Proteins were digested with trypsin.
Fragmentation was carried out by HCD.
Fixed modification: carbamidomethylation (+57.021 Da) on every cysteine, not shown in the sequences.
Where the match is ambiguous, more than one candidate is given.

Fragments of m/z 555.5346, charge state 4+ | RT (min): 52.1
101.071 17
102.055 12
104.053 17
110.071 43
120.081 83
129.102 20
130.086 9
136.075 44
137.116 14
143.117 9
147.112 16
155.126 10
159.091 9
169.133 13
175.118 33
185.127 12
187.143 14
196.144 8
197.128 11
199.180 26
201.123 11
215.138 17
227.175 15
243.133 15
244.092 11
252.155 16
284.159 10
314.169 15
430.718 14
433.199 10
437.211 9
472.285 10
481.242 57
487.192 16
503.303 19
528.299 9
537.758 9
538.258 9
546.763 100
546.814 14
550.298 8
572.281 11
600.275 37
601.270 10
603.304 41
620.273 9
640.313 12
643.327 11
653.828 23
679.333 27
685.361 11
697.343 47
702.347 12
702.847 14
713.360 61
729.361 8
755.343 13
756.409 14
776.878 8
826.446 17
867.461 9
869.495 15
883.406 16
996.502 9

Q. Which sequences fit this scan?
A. {"YGHELLISTLMTNGADTARR": "firm"}

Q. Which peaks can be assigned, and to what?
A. 102.055 (imm. E); 104.053 (imm. M); 110.071 (imm. H); 136.075 (imm. Y); 175.118 (y1); 187.143 (int TL-CO); 197.128 (int TL-H2O); 199.180 (int LL-CO); 201.123 (int IS); 215.138 (int TL); 227.175 (int LL); 243.133 (int EL); 244.092 (int GAD); 252.155 (y4++); 430.718 (y8++); 437.211 (int GHEL); 481.242 (y9++); 487.192 (b4); 503.303 (y4); 537.758 (y10-H2O++); 538.258 (y10-H2O++ 13C); 546.763 (y10++); 572.281 (a5); 600.275 (b5); 603.304 (y11++); 653.828 (y12++); 685.361 (a6); 697.343 (y13++); 713.360 (b6); 729.361 (y7-NH3); 826.446 (b7); 996.502 (b9-H2O)

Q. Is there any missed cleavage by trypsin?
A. 1 in total, after R19.